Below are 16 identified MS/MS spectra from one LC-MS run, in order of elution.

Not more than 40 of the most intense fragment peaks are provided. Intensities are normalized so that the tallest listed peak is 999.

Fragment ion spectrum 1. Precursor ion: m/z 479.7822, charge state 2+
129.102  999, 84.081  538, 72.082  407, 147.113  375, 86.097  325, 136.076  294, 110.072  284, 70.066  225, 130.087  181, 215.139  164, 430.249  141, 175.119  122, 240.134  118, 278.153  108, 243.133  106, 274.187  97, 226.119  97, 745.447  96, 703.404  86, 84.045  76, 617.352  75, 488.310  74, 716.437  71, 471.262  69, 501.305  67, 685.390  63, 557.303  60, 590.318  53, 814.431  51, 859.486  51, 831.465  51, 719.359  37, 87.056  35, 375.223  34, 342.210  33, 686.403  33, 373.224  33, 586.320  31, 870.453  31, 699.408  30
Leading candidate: VNKELVEK
Assignment confidence: 0.99
Fragment annotation:
* 147.113 = y1+
* 375.223 = y3+
* 488.310 = y4+
* 617.352 = y5+
* 745.447 = y6+
* 373.224 = y6++
* 859.486 = y7+
* 430.249 = y7++
* 342.210 = b3+
* 471.262 = b4+
* 129.102 = y1-H2O+
* 130.087 = y1-NH3+
* 72.082 = imm(V)
* 84.045 = imm(E-H2O)
* 84.081 = imm(K-NH3)
* 86.097 = imm(L/I)
* 87.056 = imm(N)

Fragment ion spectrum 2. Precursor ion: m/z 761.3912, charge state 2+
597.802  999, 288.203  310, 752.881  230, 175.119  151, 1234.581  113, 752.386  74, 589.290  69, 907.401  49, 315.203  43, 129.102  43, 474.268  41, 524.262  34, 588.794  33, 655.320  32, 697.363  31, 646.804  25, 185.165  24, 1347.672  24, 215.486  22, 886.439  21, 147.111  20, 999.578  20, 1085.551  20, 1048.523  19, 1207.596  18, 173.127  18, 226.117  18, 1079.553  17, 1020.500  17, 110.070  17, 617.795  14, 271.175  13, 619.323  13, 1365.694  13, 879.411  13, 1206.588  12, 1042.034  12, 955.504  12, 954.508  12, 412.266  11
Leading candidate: VIDGPHSGREGEIR
Assignment confidence: 0.90
Fragment annotation:
* 175.119 = y1+
* 288.203 = y2+
* 474.268 = y4+
* 597.802 = y11++
* 655.320 = y12++
* 619.323 = b6+
* 1048.523 = b10+
* 1234.581 = b12+
* 617.795 = b12++
* 1347.672 = b13+
* 271.175 = y2-NH3+
* 886.439 = y8-NH3+
* 588.794 = y11-H2O++
* 589.290 = y11-NH3++
* 646.804 = y12-NH3++
* 185.165 = a2+
* 1206.588 = a12+
* 752.386 = p-H2O++
* 752.881 = p-NH3++
* 110.070 = imm(H)
* 1207.596 = a12+ isotope

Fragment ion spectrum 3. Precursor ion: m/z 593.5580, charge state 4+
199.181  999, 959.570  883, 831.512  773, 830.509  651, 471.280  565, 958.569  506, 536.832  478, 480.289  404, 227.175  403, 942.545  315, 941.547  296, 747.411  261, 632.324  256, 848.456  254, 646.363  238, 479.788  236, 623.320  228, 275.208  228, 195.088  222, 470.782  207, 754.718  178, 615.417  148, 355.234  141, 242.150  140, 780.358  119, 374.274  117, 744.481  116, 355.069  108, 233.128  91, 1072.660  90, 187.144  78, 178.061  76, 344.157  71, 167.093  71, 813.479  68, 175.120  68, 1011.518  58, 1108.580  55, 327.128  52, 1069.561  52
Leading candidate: GHLSRPEAQSLSPYTTSANRAK
Assignment confidence: 0.90
Fragment annotation:
* 646.363 = y6+
* 747.411 = y7+
* 848.456 = y8+
* 1011.518 = y9+
* 1108.580 = y10+
* 195.088 = b2+
* 632.324 = b12++
* 623.320 = b12-H2O++
* 167.093 = a2+

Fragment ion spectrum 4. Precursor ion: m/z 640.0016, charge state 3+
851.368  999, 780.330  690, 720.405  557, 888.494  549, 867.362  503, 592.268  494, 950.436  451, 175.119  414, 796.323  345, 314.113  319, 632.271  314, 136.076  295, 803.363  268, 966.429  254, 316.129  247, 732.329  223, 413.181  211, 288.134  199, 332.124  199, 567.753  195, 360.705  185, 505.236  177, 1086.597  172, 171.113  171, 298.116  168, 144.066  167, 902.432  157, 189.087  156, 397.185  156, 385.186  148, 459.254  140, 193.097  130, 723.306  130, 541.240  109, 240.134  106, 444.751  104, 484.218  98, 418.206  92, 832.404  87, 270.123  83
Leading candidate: KETEDKTPTPAPSFLTR
Assignment confidence: 0.90
Fragment annotation:
* 175.119 = y1+
* 720.405 = y6+
* 360.705 = y6++
* 888.494 = y8+
* 444.751 = y8++
* 1086.597 = y10+
* 832.404 = b7+
* 240.134 = b2-H2O+

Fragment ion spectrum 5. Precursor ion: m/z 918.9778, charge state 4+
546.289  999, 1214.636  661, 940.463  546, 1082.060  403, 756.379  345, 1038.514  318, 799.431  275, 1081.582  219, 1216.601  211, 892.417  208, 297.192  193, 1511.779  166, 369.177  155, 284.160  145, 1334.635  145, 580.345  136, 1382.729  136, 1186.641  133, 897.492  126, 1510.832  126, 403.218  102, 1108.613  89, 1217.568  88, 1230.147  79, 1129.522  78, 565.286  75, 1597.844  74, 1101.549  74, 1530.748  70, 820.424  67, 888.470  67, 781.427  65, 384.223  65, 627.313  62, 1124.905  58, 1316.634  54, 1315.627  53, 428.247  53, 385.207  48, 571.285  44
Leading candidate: STLTPTQRESIPAKSPVPGVDPVVSHSPFDPHHR
Assignment confidence: 0.90
Fragment annotation:
* 546.289 = y4+
* 1129.522 = y9+
* 1315.627 = y11+
* 756.379 = y13++
* 940.463 = y17++
* 627.313 = y17+++
* 1038.514 = y19++
* 1230.147 = y23++
* 820.424 = y23+++
* 403.218 = b4+
* 1101.549 = b10+
* 1214.636 = b11+
* 1382.729 = b13+
* 1510.832 = b14+
* 1597.844 = b15+
* 799.431 = b15++
* 897.492 = b17++
* 1081.582 = b21++
* 284.160 = b3-H2O+
* 385.207 = b4-H2O+
* 1186.641 = a11+
* 297.192 = PAK internal
* 369.177 = PGVD internal
* 384.223 = PAKS internal
* 580.345 = PAKSPV internal
* 1316.634 = y11+ isotope

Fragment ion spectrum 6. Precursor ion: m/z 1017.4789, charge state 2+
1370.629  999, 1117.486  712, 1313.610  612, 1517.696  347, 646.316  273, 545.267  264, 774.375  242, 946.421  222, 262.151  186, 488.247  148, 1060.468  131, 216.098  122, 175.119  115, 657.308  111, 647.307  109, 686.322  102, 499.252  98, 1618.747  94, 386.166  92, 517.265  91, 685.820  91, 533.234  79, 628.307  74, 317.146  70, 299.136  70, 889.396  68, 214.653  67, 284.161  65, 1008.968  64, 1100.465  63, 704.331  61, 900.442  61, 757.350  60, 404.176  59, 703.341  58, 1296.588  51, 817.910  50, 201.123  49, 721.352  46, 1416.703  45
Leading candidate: LSTNTFGPVGNGDQTGPESR
Assignment confidence: 0.99
Fragment annotation:
* 175.119 = y1+
* 262.151 = y2+
* 488.247 = y4+
* 545.267 = y5+
* 646.316 = y6+
* 774.375 = y7+
* 889.396 = y8+
* 946.421 = y9+
* 1060.468 = y10+
* 1117.486 = y11+
* 1313.610 = y13+
* 657.308 = y13++
* 1370.629 = y14+
* 685.820 = y14++
* 1517.696 = y15+
* 1618.747 = y16+
* 201.123 = b2+
* 517.265 = b5+
* 721.352 = b7+
* 628.307 = y6-H2O+
* 757.350 = y7-NH3+
* 1100.465 = y11-NH3+
* 1296.588 = y13-NH3+
* 284.161 = b3-H2O+
* 499.252 = b5-H2O+
* 647.307 = b6-NH3+
* 703.341 = b7-H2O+
* 704.331 = b7-NH3+
* 900.442 = b9-NH3+
* 1008.968 = p-NH3++
* 216.098 = TN internal
* 299.136 = TNT-H2O internal
* 317.146 = TNT internal
* 404.176 = STNT internal
* 686.322 = y14++ isotope

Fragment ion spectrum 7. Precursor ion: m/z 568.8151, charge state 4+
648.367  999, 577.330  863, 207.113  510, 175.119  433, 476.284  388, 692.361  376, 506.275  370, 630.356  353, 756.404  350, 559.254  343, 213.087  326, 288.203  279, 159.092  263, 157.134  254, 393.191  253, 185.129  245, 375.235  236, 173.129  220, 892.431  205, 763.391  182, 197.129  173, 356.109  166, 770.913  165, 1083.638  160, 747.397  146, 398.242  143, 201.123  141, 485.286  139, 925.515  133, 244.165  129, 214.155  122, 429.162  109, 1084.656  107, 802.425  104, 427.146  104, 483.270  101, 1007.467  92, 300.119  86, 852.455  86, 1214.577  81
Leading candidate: ALIKEKLTADPDSEIATTSLR
Assignment confidence: 0.90
Fragment annotation:
* 175.119 = y1+
* 288.203 = y2+
* 375.235 = y3+
* 476.284 = y4+
* 577.330 = y5+
* 648.367 = y6+
* 185.129 = b2+
* 1083.638 = b10+
* 756.404 = b14++
* 630.356 = y6-H2O+
* 747.397 = b14-H2O++
* 157.134 = a2+
* 173.129 = SL-CO internal
* 201.123 = SL internal
* 213.087 = DP internal
* 300.119 = PDS internal
* 429.162 = PDSE internal
Likely co-fragmented peptide: QDEAWIMSR/2 at m/z 568.26, with y3+ 393.191, y4+ 506.275, y6+ 763.391, y7+ 892.431, y8+ 1007.467

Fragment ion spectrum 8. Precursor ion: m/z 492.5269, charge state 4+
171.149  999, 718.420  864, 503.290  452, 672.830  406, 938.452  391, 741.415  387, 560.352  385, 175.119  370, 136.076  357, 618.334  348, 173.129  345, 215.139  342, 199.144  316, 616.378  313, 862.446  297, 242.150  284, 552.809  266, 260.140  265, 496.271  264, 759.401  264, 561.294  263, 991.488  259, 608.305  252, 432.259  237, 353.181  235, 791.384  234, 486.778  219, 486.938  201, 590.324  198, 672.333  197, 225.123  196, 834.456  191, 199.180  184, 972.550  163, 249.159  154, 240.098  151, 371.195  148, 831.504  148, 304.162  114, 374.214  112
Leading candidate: VVTWSRPYFLGTGSIRK
Assignment confidence: 0.90
Fragment annotation:
* 560.352 = y5+
* 718.420 = y7+
* 831.504 = y8+
* 741.415 = y13++
* 834.456 = y14++
* 590.324 = y15+++
* 199.144 = b2+
* 171.149 = a2+
* 136.076 = imm(Y)
Likely co-fragmented peptide: IQELEDMLAKER/3 at m/z 492.26, with y1+ 175.119, b2+ 242.150, y2+ 304.162, b3+ 371.195, y3+ 432.259, y4+ 503.290, y5+ 616.378, y7+ 862.446, y8+ 991.488

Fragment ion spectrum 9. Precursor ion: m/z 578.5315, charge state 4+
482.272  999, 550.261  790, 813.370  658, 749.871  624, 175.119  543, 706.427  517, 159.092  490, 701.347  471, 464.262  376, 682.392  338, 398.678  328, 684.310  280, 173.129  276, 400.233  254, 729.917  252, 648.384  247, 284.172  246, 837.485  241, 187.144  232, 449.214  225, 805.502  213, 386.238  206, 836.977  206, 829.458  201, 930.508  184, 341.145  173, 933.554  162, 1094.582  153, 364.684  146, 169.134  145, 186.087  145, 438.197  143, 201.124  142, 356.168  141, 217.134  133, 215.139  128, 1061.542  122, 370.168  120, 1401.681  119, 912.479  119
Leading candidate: GRGQGNWGPPGGEMTFSIPTHK
Assignment confidence: 0.90
Fragment annotation:
* 284.172 = y2+
* 482.272 = y4+
* 682.392 = y6+
* 829.458 = y7+
* 930.508 = y8+
* 1061.542 = y9+
* 1401.681 = y13+
* 701.347 = y13++
* 749.871 = y14++
* 813.370 = b8+
* 464.262 = y4-H2O+
* 370.168 = b7-NH3++
* 398.678 = b8-NH3++
* 173.129 = SI-CO internal
* 186.087 = GQ internal
* 201.124 = SI internal
* 341.145 = PGGE internal
* 438.197 = PPGGE internal
* 159.092 = imm(W)

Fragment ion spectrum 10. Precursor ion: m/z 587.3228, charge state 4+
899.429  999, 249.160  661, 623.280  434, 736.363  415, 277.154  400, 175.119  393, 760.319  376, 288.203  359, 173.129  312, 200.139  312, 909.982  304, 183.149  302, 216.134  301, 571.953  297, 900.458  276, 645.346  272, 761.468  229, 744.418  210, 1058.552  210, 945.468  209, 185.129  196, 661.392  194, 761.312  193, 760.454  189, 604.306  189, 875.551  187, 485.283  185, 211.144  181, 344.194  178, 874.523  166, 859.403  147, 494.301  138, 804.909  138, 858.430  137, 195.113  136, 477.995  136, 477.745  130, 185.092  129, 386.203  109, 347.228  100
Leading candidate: ALSKQPLWNHLLSYYKEQK
Assignment confidence: 0.90
Fragment annotation:
* 858.430 = y6+
* 945.468 = y7+
* 1058.552 = y8+
* 804.909 = y12++
* 909.982 = y14++
* 185.129 = b2+
* 386.203 = y3-H2O+

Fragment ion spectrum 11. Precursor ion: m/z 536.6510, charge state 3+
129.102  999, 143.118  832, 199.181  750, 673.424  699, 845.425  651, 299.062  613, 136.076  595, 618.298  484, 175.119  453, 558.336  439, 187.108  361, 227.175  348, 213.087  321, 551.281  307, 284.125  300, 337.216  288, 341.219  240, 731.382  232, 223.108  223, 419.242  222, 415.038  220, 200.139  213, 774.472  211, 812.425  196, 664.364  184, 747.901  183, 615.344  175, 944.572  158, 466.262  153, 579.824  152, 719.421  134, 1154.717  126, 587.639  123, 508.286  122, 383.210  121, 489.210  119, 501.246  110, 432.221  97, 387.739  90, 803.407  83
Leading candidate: GLPDAPLGLTPSLTKK
Assignment confidence: 0.90
Fragment annotation:
* 673.424 = y6+
* 337.216 = y6++
* 774.472 = y7+
* 387.739 = y7++
* 944.572 = y9+
* 1154.717 = y11+
* 719.421 = y14++
* 551.281 = b6+
* 664.364 = b7+
* 129.102 = y1-H2O+
* 143.118 = a2+
* 284.125 = PDA internal
Likely co-fragmented peptide: LLNIWQER/2 at m/z 536.30, with y1+ 175.119, b2+ 227.175, b3+ 341.219, y3+ 432.221, y4+ 618.298, y5+ 731.382, y6+ 845.425

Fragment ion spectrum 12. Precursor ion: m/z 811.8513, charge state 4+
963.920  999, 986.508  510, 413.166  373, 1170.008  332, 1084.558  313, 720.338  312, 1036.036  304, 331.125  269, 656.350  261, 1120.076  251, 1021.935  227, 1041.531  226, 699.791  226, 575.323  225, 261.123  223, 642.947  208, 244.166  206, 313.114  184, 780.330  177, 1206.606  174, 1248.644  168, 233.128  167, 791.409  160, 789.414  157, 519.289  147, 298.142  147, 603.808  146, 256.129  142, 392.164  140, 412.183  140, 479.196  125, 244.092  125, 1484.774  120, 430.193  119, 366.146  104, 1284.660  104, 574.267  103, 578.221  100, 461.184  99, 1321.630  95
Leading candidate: GEPYMSIQPAEDPDDYDDGFSMKHTATAR
Assignment confidence: 0.90
Fragment annotation:
* 519.289 = y5+
* 656.350 = y6+
* 1206.606 = y11+
* 603.808 = y11++
* 1321.630 = y12+
* 963.920 = y17++
* 642.947 = y17+++
* 1170.008 = y21++
* 780.330 = y21+++
* 578.221 = b5+
* 256.129 = a3+
* 298.142 = PAE internal
* 366.146 = FSM internal
* 392.164 = PYM internal
* 413.166 = PAED internal
* 479.196 = PYMS internal
* 720.338 = PYMSIQ internal

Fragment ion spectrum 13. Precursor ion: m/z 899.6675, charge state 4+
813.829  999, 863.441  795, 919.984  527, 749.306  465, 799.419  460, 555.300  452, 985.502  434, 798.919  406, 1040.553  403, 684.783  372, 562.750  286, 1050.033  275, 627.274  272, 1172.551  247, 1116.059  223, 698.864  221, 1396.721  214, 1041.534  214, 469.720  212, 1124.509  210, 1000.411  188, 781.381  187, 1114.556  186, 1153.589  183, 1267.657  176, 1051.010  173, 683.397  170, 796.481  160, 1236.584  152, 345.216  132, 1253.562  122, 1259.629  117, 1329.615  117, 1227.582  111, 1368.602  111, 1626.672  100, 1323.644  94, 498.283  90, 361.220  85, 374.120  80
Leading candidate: HVERATEDGEEDEEMIESIENLEDLKGHSVR
Assignment confidence: 0.99
Fragment annotation:
* 361.220 = y3+
* 498.283 = y4+
* 555.300 = y5+
* 683.397 = y6+
* 796.481 = y7+
* 1040.553 = y9+
* 1267.657 = y11+
* 1396.721 = y12+
* 698.864 = y12++
* 798.919 = y14++
* 863.441 = y15++
* 919.984 = y16++
* 985.502 = y17++
* 1050.033 = y18++
* 1114.556 = y19++
* 1236.584 = y21++
* 1329.615 = y23++
* 469.720 = b8++
* 1124.509 = b10+
* 562.750 = b10++
* 1253.562 = b11+
* 627.274 = b11++
* 684.783 = b12++
* 749.306 = b13++
* 1626.672 = b14+
* 813.829 = b14++
* 1000.411 = b17++
* 1227.582 = y21-H2O++
* 374.120 = EED internal
* 799.419 = y14++ isotope

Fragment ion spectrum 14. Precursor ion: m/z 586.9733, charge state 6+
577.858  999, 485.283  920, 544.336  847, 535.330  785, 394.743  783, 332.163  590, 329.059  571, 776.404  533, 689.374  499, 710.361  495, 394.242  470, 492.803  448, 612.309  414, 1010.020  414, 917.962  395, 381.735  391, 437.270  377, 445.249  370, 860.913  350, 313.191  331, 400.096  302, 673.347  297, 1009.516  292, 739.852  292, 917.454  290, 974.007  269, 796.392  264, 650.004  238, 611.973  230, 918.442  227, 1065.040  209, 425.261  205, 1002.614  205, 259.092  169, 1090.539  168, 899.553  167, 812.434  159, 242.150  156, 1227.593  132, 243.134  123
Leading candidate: M[Oxidation]ALIQLGSVEEAIQALIELHNHDLGENHHLR
Assignment confidence: 0.90
Fragment annotation:
* 425.261 = y3+
* 1090.539 = y9+
* 1227.593 = y10+
* 739.852 = y12++
* 796.392 = y13++
* 860.913 = y14++
* 917.454 = y15++
* 611.973 = y15+++
* 974.007 = y16++
* 1009.516 = y17++
* 673.347 = y17+++
* 332.163 = b3+
* 445.249 = b4+
* 1065.040 = y18-NH3++
* 812.434 = b8-H2O+
* 612.309 = y15+++ isotope
* 917.962 = y15++ isotope
* 1010.020 = y17++ isotope

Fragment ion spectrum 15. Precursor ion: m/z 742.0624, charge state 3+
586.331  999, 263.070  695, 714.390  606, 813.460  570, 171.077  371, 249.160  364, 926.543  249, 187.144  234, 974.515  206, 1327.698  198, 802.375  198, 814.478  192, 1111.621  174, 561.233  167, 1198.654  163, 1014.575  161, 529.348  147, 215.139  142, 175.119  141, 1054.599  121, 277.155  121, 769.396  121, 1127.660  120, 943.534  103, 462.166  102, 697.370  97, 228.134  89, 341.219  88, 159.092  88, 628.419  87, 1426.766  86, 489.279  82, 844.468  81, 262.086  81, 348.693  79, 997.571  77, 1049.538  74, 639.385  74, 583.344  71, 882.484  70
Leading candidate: YLSFEAEEKLAEWVLIQR
Assignment confidence: 0.90
Fragment annotation:
* 175.119 = y1+
* 529.348 = y4+
* 628.419 = y5+
* 943.534 = y7+
* 1014.575 = y8+
* 1127.660 = y9+
* 974.515 = y16++
* 277.155 = b2+
* 249.160 = a2+
* 159.092 = imm(W)

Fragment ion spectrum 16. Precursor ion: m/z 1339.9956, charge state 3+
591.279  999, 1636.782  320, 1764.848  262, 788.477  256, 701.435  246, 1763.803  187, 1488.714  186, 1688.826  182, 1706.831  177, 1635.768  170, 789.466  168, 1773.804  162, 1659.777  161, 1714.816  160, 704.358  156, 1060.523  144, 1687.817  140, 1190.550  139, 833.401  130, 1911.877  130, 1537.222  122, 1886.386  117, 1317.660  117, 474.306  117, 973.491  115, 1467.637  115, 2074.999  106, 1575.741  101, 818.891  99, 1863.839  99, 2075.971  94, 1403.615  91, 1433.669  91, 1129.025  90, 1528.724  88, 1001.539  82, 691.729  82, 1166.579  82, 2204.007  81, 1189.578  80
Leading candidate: KVFVGGLSPDTSEEQIKEYFGAFGEIENIELPMDTK
Assignment confidence: 0.90
Fragment annotation:
* 591.279 = y5+
* 704.358 = y6+
* 833.401 = y7+
* 1060.523 = y9+
* 1189.578 = y10+
* 1488.714 = y13+
* 1635.768 = y14+
* 1706.831 = y15+
* 474.306 = b4+
* 701.435 = b7+
* 788.477 = b8+
* 1317.660 = b13+
* 1688.826 = y15-H2O+
* 1763.803 = y32-H2O++
* 1636.782 = y14+ isotope

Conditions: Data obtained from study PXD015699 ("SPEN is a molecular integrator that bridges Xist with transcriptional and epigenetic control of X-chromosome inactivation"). The analysed material came from Mus musculus. Conditions of this sample: material: nuclear extract; extract: GFP-trap immunoprecipitate. Digestion protease: trypsin. Precursors were fragmented using HCD; instrument: Q Exactive HF-X.